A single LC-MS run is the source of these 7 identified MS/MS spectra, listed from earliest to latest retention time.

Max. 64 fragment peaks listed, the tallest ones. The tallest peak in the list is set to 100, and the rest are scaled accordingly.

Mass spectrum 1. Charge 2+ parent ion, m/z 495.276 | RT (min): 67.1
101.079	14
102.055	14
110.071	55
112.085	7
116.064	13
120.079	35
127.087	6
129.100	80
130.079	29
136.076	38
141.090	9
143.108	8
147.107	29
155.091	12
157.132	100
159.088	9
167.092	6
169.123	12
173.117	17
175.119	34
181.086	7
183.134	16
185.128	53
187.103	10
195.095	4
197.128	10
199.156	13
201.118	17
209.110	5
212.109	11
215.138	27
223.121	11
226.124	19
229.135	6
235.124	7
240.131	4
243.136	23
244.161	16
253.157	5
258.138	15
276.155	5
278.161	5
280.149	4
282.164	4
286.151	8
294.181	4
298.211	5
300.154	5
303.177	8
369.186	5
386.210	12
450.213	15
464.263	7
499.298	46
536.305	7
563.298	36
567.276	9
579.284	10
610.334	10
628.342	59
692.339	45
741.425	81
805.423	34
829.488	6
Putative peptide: ALLELM[Oxidation]QR (confident)
Chemical formula: C42H76N12O13S | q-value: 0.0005 | Observed mass: 988.537 Da
Matched peaks: {"immonium E": 102.055, "immonium R-NH3": 112.085, "a2": 157.132, "y1": 175.119, "b2": 185.128, "y2-NH3": 286.151, "b3": 298.211, "y2": 303.177, "y3": 450.213, "y4-CH4SO": 499.298, "y4": 563.298, "y5-CH4SO": 628.342, "y5": 692.339, "y6-CH4SO": 741.425, "y6": 805.423}

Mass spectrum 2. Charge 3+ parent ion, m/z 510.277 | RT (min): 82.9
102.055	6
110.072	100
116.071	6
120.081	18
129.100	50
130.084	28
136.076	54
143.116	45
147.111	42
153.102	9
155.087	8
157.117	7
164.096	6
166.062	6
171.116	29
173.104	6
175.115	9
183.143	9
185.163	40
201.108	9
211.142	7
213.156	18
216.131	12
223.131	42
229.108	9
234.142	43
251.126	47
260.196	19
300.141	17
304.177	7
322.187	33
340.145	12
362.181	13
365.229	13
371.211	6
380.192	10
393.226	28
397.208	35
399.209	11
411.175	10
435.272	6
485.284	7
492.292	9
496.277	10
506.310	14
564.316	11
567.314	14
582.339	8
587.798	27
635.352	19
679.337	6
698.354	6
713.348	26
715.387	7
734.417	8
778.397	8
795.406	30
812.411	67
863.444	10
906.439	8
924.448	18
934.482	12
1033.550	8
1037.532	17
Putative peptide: VAAIHIEPMAVYSK (confident)
Chemical formula: C70H113N17O19S | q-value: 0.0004 | Observed mass: 1527.809 Da
Matched peaks: {"immonium E": 102.055, "immonium H": 110.072, "y1-NH3": 130.084, "immonium Y": 136.076, "a2": 143.116, "y1": 147.111, "b2-H2O": 153.102, "y2-H2O": 216.131, "y2": 234.142, "AIH internal": 322.187, "HIE-H2O internal": 362.181, "HIE internal": 380.192, "AAIH internal": 393.226, "y3": 397.208, "AIHI internal": 435.272, "b5": 492.292, "y4": 496.277, "y5": 567.314, "y10++": 587.798, "y6": 698.354, "b7": 734.417, "y7": 795.406, "y8-H2O": 906.439, "y8": 924.448, "b10": 1033.550, "y9": 1037.532}

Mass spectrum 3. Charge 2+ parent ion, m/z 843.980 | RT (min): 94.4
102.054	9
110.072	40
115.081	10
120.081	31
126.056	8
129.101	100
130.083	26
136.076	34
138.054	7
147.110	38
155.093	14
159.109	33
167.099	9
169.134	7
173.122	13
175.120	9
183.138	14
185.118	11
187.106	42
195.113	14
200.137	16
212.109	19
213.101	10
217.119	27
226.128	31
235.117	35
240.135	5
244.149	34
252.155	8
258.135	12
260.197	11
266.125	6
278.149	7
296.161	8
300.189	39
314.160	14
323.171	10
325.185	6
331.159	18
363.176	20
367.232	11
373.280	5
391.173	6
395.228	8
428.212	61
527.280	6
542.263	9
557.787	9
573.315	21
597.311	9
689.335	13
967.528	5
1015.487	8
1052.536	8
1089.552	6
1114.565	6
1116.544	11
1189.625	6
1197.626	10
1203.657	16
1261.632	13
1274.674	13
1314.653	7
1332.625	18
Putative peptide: SVLLASKEEDIELIK (probable)
Chemical formula: C75H131N17O26 | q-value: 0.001 | Observed mass: 1685.945 Da
Matched peaks: {"immonium E": 102.054, "y1-H2O": 129.101, "y1-NH3": 130.083, "y1": 147.110, "a2": 159.109, "b2": 187.106, "y2": 260.197, "b3": 300.189, "y3": 373.280, "y10": 1203.657, "y11": 1274.674, "b12": 1314.653}

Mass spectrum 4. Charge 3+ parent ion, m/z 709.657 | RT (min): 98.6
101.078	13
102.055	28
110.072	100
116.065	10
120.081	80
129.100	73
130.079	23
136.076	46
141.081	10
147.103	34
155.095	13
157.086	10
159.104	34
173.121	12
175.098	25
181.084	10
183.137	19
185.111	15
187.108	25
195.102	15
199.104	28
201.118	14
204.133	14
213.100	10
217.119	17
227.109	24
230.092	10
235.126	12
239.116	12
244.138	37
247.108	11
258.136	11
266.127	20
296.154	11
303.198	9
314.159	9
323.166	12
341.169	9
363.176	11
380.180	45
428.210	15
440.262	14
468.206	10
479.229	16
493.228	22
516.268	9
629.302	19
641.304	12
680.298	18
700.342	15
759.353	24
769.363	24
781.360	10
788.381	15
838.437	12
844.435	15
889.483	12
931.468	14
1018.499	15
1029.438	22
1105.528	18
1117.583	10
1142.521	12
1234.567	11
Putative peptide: HQIHENPELGFDELC[Methylthio]TAK (probable)
Chemical formula: C91H139N25O30S2 | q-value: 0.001 | Observed mass: 2125.949 Da
Matched peaks: {"immonium E": 102.055, "immonium H": 110.072, "immonium F": 120.081, "b2": 266.127, "b6++": 380.180, "b8++": 493.228, "b4": 516.268, "b6": 759.353, "y9": 1029.438, "y10": 1142.521}

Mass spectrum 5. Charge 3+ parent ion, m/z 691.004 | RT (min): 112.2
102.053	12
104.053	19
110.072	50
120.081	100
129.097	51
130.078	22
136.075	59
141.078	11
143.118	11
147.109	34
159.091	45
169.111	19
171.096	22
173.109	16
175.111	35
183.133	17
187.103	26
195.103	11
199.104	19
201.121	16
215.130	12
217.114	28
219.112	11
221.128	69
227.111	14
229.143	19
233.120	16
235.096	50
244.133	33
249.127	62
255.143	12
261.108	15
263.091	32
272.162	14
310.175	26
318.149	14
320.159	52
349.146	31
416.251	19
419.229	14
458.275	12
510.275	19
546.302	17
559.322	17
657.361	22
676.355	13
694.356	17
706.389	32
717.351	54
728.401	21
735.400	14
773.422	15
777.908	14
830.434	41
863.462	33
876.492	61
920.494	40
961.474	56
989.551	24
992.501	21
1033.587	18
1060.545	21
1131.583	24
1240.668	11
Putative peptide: TGDNEWQNHLGIFTSVPR (probable)
Chemical formula: C91H135N27O29 | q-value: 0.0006 | Observed mass: 2069.990 Da
Matched peaks: {"immonium E": 102.053, "immonium H": 110.072, "immonium F": 120.081, "immonium W": 159.091, "y4-NH3++": 221.128, "y2-NH3": 255.143, "y4": 458.275, "y5": 559.322, "y12-NH3++": 676.355, "y6": 706.389, "y13++": 777.908, "y8": 876.492, "y11": 1240.668}
Probable co-eluting peptide: TFAVMIGEDIQR, 2+, precursor 690.35. Ions: b3 320.159, b4 419.229, y6 717.351, y7 830.434, y8 961.474, y9 1060.545, y10 1131.583

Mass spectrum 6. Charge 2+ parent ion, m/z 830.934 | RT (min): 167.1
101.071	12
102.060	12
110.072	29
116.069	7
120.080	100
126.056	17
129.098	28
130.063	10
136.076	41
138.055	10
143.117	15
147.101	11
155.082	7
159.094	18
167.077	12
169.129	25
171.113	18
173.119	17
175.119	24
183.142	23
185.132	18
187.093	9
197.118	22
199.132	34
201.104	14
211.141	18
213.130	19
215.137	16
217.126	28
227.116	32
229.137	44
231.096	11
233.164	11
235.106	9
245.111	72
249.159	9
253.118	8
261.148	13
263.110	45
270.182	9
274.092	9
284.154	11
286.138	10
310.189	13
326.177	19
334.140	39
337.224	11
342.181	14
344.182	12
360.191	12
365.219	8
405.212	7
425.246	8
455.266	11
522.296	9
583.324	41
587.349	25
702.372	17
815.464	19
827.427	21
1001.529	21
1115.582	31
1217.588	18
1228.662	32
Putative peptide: FDAVLNWIDLGIER (confident)
Chemical formula: C77H117N19O22 | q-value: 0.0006 | Observed mass: 1659.853 Da
Matched peaks: {"immonium F": 120.080, "immonium W": 159.094, "y1": 175.119, "a2": 235.106, "DAV internal": 286.138, "b3": 334.140, "y5": 587.349, "y6": 702.372, "y7": 815.464, "y8": 1001.529, "y9": 1115.582, "y10": 1228.662}

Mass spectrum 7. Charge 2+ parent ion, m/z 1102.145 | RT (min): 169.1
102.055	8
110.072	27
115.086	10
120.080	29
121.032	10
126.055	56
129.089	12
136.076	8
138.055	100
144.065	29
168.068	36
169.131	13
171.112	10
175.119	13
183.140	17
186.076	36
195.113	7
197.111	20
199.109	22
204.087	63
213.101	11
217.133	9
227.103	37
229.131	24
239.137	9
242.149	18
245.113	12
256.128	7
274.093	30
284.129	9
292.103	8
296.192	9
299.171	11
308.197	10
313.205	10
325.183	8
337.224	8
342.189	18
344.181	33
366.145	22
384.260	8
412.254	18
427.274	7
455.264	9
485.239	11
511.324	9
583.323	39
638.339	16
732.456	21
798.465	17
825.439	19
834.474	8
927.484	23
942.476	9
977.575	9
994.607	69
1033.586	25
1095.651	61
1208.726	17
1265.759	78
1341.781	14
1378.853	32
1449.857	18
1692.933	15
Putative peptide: AGIVAVENALGITPPLNALLTR (probable)
Chemical formula: C99H171N27O29 | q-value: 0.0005 | Observed mass: 2202.275 Da
Matched peaks: {"immonium E": 102.055, "y1": 175.119, "b3": 242.149, "NAL internal": 299.171, "PPL internal": 308.197, "a5": 384.260, "b5": 412.254, "b6": 511.324, "b9": 825.439, "y9-NH3": 977.575, "y9": 994.607, "y10": 1095.651, "y11": 1208.726, "y12": 1265.759, "y13": 1378.853, "y14": 1449.857, "y16": 1692.933}

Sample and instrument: The sample was obtained from Campylobacter jejuni subsp. jejuni 81116. The study characterises the oxidative Dsb disulfide-bond system of Campylobacter jejuni, combining structural and biochemical work on two monomeric DsbA proteins. Comparative proteomics of periplasmic extracts compared wild-type cells with a double mutant lacking DsbA1 and C8J_1298, with three biological replicates each, to identify Dsb substrates. Periplasmic extracts (TSE osmotic shock), TCA precipitation, TCEP reduction, MMTS blocking, trypsin digestion, Oasis SPE; nanoAcquity UPLC BEH C18 (160 min ACN gradient) coupled to Q Exactive; pooled samples also measured in three m/z ranges. The sample: strain: 81116; genome: CP000814; material: cells; extract: periplasmic proteins (osmotic shock, TCA precipitation); medium: BHI with 5% fetal bovine serum; time: 16-18 h; setting: microaerobic, 37 °C. Digestion was done with trypsin. Instrument: Q Exactive.